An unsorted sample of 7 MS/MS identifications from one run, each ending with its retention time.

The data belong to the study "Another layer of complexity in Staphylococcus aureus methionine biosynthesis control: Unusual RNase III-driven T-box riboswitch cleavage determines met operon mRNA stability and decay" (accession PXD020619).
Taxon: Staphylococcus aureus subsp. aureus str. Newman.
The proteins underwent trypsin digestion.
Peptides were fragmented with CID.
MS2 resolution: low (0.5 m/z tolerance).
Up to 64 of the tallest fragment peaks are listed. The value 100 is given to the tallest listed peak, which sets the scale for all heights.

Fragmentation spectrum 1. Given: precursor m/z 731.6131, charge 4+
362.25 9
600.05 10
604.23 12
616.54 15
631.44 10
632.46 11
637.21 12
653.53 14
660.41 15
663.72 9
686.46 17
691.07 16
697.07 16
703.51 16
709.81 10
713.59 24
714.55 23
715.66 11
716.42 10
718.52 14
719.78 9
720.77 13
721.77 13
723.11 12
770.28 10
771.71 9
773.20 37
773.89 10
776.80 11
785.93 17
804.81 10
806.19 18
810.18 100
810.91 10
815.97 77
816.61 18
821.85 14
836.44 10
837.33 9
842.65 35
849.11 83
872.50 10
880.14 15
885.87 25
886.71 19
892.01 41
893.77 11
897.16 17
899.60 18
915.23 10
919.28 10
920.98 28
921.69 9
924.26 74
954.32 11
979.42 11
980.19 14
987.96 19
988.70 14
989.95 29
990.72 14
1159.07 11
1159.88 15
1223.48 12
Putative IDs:
  YSEVQDNLQYLEDHVTVINDK(+8.01)QEK(+8.01) (firm)
Ion assignments: y19+++ at 773.20, y13++ at 785.93, y20+++ at 815.97, b7 at 836.44, y14++ at 842.65, y21+++ at 849.11, y7-H2O at 872.50, y22+++ at 892.01, y15++ at 924.26, y16++ at 987.96, y19++ at 1159.07, b10-NH3 or y20++ at 1223.48
RT: 111.8 min

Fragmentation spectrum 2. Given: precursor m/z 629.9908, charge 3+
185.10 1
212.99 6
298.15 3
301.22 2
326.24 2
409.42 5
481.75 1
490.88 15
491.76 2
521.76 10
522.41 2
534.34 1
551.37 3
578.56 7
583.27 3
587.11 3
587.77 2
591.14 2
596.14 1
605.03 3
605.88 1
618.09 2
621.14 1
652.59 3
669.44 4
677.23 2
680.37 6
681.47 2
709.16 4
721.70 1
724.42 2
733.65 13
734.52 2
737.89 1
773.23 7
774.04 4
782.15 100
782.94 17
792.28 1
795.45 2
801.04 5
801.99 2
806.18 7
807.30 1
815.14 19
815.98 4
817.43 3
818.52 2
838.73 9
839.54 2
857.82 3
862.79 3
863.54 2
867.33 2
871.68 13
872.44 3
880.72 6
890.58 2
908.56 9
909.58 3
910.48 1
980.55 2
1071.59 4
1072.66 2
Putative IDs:
  (+26.02)-EGLPLRSEYHEQYLK (good)
Ion assignments: b2 at 212.99, a3 at 298.15, y6++ at 409.42, y7++ at 490.88, y12+++ at 521.76, y4 at 551.37, b10++ at 605.03, b11++ at 669.44, y5 at 680.37, y5 isotope at 681.47, y11++ or b12++ at 733.65, y12++ at 782.15, b13++ at 815.14, y6 at 817.43, y13++ at 838.73, b14++ at 871.68, b8 at 908.56, b8 isotope at 909.58, b9 at 1071.59, b9 isotope at 1072.66
RT: 75.3 min

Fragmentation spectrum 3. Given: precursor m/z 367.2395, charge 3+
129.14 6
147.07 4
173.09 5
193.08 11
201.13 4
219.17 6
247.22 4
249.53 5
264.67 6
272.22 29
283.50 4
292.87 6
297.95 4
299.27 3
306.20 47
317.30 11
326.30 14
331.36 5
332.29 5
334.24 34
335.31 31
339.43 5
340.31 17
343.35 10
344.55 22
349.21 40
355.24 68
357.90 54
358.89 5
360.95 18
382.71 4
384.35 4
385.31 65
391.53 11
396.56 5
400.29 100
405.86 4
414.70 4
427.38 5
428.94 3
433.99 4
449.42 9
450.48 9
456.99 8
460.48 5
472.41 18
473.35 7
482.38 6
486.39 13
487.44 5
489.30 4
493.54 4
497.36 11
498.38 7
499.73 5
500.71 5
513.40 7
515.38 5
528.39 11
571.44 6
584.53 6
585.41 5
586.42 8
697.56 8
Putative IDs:
  K(+8.01)K(+8.01)IESLLSR(+10.01) (good)
Ion assignments: y3++ at 193.08, y2 at 272.22, b8+++ at 306.20, y6++ at 357.90, y3 at 385.31, b8-H2O++ at 449.42, y8++ at 482.38, b4-H2O at 497.36, b4 at 515.38
RT: 36.5 min

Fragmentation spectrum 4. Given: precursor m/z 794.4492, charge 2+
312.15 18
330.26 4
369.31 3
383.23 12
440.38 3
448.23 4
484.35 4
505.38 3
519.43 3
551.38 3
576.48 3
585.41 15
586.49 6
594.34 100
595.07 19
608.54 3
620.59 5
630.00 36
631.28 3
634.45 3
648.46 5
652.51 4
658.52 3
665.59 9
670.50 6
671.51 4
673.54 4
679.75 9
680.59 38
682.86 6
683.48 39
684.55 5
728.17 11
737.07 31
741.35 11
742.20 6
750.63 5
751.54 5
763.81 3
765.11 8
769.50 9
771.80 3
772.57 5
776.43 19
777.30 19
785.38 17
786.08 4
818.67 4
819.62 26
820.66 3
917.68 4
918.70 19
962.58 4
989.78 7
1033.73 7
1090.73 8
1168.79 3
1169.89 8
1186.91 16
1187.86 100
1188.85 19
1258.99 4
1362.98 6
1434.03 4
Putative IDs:
  DLTAPTAVK(+8.01)PTTSAAK(+8.01) (firm)
Ion assignments: b3-H2O at 312.15, b3 at 330.26, b4-H2O at 383.23, y12-H2O++ at 585.41, y12++ at 594.34, y13++ at 630.00, b7-H2O at 652.51, b7 at 670.50, y14++ at 680.59, y7 at 683.48, y7 isotope at 684.55, y15-H2O++ at 728.17, y15++ at 737.07, b8-H2O at 751.54, b8 at 769.50, precursor-H2O++ at 785.38, y8 at 819.62, y8 isotope at 820.66, y9 at 918.70, y10 at 989.78, y11 at 1090.73, y12 at 1187.86, y12 isotope at 1188.85, b14 at 1362.98
RT: 49.0 min

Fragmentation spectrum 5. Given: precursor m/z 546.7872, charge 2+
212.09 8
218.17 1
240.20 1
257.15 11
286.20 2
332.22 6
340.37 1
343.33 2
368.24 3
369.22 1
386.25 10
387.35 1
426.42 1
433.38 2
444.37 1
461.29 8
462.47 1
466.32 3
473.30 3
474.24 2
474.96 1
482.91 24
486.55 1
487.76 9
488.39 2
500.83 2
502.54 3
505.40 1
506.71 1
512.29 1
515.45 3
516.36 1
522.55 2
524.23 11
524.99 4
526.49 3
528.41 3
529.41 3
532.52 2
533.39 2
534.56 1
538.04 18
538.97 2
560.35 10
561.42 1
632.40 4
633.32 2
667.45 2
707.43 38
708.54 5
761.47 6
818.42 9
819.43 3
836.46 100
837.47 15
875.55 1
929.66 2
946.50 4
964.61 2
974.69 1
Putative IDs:
  (+57.02)-AKEFVENAK (good)
Ion assignments: b2 at 257.15, y3 at 332.22, b3-H2O at 368.24, b3 at 386.25, b3 isotope at 387.35, y4 at 461.29, y4 isotope at 462.47, y8++ at 482.91, b4-H2O at 515.45, precursor-H2O++ at 538.04, y5 at 560.35, y5 isotope at 561.42, b5 at 632.40, b5 isotope at 633.32, y6 at 707.43, y6 isotope at 708.54, b6 at 761.47, y7-H2O at 818.42, y7 at 836.46, y7 isotope at 837.47, y8 at 964.61
RT: 24.0 min

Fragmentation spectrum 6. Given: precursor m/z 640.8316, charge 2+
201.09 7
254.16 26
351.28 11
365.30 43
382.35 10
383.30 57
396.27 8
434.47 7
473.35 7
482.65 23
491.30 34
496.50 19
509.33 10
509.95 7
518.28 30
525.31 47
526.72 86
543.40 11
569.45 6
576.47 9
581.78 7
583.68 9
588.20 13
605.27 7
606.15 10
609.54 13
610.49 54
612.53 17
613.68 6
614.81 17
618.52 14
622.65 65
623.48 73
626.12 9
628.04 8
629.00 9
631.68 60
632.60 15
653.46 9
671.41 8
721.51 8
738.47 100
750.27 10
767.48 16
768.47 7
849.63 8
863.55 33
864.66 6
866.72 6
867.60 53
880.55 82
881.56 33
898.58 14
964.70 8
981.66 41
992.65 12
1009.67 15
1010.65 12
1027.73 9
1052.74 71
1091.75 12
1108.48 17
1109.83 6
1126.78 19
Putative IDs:
  EVANEQNIEVK(+8.01) (firm)
Ion assignments: a2 at 201.09, y2 at 254.16, y3 at 383.30, b4-H2O at 396.27, y7++ at 434.47, y8++ at 491.30, y4 at 496.50, b5-H2O at 525.31, b5 at 543.40, y10++ at 576.47, y5 at 610.49, precursor-H2O++ at 631.68, b6-H2O at 653.46, b6 at 671.41, y6-NH3 at 721.51, y6 at 738.47, b7-H2O at 767.48, y7-H2O at 849.63, y7 at 867.60, b8-H2O at 880.55, b8-H2O isotope at 881.56, b8 at 898.58, y8-NH3 at 964.70, y8 at 981.66, b9-H2O at 1009.67, b9-H2O isotope at 1010.65, b9 at 1027.73, y9 at 1052.74, b10-NH3 at 1109.83, b10 at 1126.78
RT: 43.3 min

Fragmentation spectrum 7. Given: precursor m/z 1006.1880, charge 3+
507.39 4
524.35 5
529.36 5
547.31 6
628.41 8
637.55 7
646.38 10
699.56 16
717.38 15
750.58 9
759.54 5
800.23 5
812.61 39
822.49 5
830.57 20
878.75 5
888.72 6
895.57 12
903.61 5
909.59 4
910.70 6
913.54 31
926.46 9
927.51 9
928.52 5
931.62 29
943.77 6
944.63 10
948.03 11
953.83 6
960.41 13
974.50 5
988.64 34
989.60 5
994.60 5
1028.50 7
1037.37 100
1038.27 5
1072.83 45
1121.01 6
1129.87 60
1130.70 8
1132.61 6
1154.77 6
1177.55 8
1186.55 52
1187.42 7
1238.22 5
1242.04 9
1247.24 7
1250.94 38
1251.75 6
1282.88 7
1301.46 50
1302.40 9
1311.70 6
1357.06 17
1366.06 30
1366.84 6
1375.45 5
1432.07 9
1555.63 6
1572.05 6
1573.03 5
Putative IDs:
  TGQETEINAPGPHITSTQFEQLLQQIK(+8.01) (firm)
Ion assignments: y4-NH3 at 507.39, y4 at 524.35, b6-H2O at 628.41, y5 at 637.55, b6 at 646.38, y6 at 750.58, b7 at 759.54, y7 at 878.75, b9-H2O at 926.46, b9-NH3 at 927.51, b9-NH3 isotope at 928.52, b9 at 944.63, y16++ at 960.41, y17++ at 988.64, y18++ at 1037.37, y19++ at 1072.83, y20++ at 1129.87, y9 at 1154.77, y21++ at 1186.55, y22-H2O++ at 1242.04, b23++ at 1247.24, y22++ at 1250.94, y10 at 1282.88, y23++ at 1301.46, y24-H2O++ at 1357.06, y24++ at 1366.06, b25++ at 1375.45, b26++ at 1432.07, y13 at 1572.05, y13 isotope at 1573.03
RT: 122.6 min